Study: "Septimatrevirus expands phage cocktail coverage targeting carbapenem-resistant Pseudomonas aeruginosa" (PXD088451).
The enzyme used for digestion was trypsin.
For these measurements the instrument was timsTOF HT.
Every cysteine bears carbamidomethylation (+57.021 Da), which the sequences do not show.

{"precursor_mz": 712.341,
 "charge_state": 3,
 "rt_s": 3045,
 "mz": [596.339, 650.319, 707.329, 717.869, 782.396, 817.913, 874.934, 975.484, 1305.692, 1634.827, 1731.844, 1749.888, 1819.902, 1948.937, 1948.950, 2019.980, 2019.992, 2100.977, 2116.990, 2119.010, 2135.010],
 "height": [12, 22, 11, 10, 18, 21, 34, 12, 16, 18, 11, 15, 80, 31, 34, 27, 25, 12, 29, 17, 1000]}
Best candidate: DAEANAEEDRKFEELAAAR (fairly high, 90%)
Elemental formula: C88H139N27O35; Monoisotopic mass: 2133.9927 Da; Cleavages seen: 8 of 18; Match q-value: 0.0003; Precursor neutral mass: 2134.001 Da; Stretches of unproven order: D9-R19
Peak assignments: y17(3+) = 650.319; y12(2+) = 717.869; y13(2+) = 782.396; y14(2+) = 817.913; y15(2+) = 874.934; y11 = 1305.692; y14 = 1634.827; y15-NH3 = 1731.844; y16 = 1819.902; y17 = 1948.937; y18 = 2019.980; precursor = 2135.010